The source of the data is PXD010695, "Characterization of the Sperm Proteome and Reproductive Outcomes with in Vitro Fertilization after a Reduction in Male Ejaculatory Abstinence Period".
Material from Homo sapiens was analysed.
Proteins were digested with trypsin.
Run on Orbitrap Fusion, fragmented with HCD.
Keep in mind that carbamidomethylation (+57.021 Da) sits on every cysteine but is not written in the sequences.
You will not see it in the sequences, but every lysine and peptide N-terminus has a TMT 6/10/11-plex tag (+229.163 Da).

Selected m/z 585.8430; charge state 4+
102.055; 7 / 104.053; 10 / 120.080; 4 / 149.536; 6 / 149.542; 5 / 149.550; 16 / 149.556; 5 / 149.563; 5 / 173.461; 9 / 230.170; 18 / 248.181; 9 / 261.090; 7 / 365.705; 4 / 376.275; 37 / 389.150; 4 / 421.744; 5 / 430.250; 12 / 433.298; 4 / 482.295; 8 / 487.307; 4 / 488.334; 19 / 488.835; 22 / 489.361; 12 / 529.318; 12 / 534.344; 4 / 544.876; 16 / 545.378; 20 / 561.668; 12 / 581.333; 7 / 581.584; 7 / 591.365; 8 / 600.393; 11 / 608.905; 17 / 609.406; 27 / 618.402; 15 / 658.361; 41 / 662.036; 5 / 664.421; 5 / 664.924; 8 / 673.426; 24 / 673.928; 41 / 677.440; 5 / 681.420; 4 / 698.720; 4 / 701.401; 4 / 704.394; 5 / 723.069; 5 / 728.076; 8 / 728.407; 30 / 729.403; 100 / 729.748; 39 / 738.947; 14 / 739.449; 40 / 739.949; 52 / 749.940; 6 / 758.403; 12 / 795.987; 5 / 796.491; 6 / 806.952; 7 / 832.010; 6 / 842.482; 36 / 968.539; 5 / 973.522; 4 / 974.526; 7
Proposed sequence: AEVEAIMEQLKELK with a sodium ion in place of a proton (+21.982 Da) (unlocalised) (probable)
Precursor neutral mass: 2339.343 Da
Ions assigned: 102.06 is imm E, 104.05 is imm M, 230.17 is intact tag, 376.28 is y1, 430.25 is b2, 487.31 is int(KE), 488.33 is y4^2, 488.84 is y4^2 13C, 489.36 is y2, 529.32 is b3, 544.88 is y5^2, 545.38 is y5^2 13C, 561.67 is y10^3, 581.33 is precursor-18^4, 581.58 is precursor-17^4, 600.39 is y3-18, 608.91 is y6^2, 618.40 is y3, 658.36 is b4, 701.40 is a5, 729.40 is b5, 749.94 is y8^2, 842.48 is b6, 973.52 is b7, 974.53 is b13-17^2